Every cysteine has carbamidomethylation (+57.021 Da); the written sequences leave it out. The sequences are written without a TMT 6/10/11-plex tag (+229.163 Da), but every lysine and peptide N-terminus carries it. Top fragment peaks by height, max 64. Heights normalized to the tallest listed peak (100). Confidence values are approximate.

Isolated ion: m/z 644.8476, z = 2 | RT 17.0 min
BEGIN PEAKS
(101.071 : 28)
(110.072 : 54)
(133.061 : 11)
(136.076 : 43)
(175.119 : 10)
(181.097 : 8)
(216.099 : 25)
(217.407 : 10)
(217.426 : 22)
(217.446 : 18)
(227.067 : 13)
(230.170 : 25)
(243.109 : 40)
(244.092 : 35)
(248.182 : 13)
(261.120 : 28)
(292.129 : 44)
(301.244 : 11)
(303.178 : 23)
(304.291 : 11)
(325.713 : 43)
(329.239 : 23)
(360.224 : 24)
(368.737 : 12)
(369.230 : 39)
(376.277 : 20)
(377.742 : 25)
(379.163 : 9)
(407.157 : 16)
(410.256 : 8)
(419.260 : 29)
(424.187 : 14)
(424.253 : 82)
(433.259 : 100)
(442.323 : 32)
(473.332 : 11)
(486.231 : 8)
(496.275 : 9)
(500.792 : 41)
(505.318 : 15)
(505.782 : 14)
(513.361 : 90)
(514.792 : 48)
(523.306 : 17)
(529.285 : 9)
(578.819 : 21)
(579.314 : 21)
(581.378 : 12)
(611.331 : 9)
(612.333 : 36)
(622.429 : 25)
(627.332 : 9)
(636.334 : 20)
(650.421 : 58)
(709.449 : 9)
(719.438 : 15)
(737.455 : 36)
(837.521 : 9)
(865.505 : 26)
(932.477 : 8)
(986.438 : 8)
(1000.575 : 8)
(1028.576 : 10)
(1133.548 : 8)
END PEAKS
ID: VIAHSQYQN 99%
Modified residues: only the fixed ones; Matched intensity: 71%; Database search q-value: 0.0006; Taxon: Rattus norvegicus; Measured neutral mass: 1287.681 Da; Termini: one end was not made by the enzyme; Residues the ladder does not order: none
What each peak is: 101.071 Q immonium, 110.072 H immonium, 133.061 y1+, 136.076 Y immonium, 216.099 internal SQ, 230.170 whole tag, 243.109 y2-H2O+, 244.092 y2-NH3+, 261.120 y2+, 292.129 internal QY, 301.244 a1+, 325.713 b4++, 329.239 b1+, 360.224 b5-H2O++, 369.230 b5++, 379.163 internal SQY, 407.157 y3-NH3+, 424.187 y3+, 424.253 b6-H2O++, 433.259 b6++, 442.323 b2+, 505.782 b7-H2O++, 513.361 b3+, 514.792 b7++, 578.819 b8++, 622.429 a4+, 636.334 precursor-NH3++, 650.421 b4+, 719.438 b5-H2O+, 737.455 b5+, 837.521 a6+, 865.505 b6+, 1000.575 a7+, 1028.576 b7+

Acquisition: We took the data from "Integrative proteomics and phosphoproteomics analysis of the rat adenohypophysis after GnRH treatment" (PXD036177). Species sampled: Rattus norvegicus. Sample details: material: adenohypophysis; multiplexed conditions: negative control and GnRH (gonadorelin) treated. The sample was digested using trypsin. Run on Q Exactive HF, fragmented with HCD.